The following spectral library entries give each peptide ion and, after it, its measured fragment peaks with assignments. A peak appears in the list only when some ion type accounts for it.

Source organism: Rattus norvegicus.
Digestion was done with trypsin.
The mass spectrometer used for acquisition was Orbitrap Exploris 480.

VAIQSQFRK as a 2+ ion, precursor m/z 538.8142
120.08[5] immonium F
129.10[74] y1-H2O
143.12[39] a2
147.11[12] y1
157.13[21] internal AI-CO
171.11[53] b2
185.13[7] internal AI
242.15[15] internal IQ
284.20[8] b3
303.21[5] y2
388.21[12] y6-H2O++
388.71[16] y6-NH3++
397.22[15] y6++
450.28[8] y3
453.76[27] y7++
489.28[23] y8++
578.34[13] y4
665.38[79] y5
793.43[100] y6
906.52[45] y7
977.55[21] y8
Reliability: 0.99